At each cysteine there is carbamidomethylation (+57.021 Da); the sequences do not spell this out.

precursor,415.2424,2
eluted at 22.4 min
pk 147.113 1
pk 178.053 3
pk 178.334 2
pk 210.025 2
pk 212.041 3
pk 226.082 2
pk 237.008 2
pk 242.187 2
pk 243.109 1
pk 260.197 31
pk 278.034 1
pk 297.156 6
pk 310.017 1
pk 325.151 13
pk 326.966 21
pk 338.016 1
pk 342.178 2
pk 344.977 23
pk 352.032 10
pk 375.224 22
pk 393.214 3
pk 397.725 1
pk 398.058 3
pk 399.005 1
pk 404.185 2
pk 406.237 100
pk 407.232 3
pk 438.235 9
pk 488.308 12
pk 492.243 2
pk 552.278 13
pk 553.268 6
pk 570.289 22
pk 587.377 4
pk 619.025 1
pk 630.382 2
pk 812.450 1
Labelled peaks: 147.113 = y1+; 260.197 = y2+; 375.224 = y3+; 488.308 = y4+; 587.377 = y5+; 243.109 = b2+; 342.178 = b3+; 570.289 = b5+; 242.187 = y2-H2O+; 226.082 = b2-NH3+; 325.151 = b3-NH3+; 438.235 = b4-NH3+; 552.278 = b5-H2O+; 406.237 = precursor-H2O++
Candidate sequences:
* QNVLDIK (confident)
PTMs: none; Chemical formula: C36H64N10O12; Monoisotopic mass: 828.4705 Da; Mass error: -0.3 ppm; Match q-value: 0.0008; Order not shown by the fragments: Q1-N2

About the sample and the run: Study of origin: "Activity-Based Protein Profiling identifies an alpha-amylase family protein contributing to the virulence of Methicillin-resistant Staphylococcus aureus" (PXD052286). The sample was sourced from Staphylococcus aureus. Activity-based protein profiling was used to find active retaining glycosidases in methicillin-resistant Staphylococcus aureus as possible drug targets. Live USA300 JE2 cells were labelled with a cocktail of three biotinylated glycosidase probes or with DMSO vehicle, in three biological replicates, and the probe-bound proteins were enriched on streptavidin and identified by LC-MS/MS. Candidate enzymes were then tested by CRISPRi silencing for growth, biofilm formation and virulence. Digested with trypsin. The mass spectrometer used was LTQ Orbitrap, with CID as the fragmentation method.